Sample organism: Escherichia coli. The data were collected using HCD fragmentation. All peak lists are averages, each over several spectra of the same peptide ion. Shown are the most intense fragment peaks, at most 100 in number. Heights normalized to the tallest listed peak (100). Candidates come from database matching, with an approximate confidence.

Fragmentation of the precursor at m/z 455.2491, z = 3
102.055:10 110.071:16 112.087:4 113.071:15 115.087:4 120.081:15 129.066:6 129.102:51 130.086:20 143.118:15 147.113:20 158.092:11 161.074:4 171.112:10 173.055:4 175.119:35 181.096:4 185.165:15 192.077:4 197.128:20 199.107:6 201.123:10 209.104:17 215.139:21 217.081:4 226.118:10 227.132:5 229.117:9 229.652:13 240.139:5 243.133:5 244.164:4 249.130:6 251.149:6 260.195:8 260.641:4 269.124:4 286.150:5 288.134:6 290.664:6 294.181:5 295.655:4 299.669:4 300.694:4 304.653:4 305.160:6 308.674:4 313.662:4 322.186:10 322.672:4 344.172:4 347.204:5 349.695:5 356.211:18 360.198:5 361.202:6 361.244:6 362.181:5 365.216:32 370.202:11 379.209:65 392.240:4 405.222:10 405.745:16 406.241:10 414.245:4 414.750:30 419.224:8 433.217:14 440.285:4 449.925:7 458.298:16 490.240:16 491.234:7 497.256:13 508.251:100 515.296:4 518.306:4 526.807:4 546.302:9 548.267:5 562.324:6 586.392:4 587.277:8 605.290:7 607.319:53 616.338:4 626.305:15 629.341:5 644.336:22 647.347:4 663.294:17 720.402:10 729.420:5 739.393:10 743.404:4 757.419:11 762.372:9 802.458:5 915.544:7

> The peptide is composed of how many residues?
11 residues in total.

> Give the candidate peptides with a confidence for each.
ERKTELVEGFR (prob. 0.99)

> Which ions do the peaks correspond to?
175.12 → y1
322.19 → y2
379.21 → y3
508.25 → y4
607.32 → y5
720.40 → y6
360.20 → y9 3+
286.15 → b2
414.25 → b3
515.30 → b4
644.34 → b5
322.67 → b5 2+
757.42 → b6
158.09 → y1-NH3
305.16 → y2-NH3
361.20 → y3-H2O
362.18 → y3-NH3
490.24 → y4-H2O
269.12 → b2-NH3
313.66 → b5-H2O 2+
102.06 → a1
616.34 → a5
729.42 → a6
112.09 → immonium R-NH3
120.08 → immonium F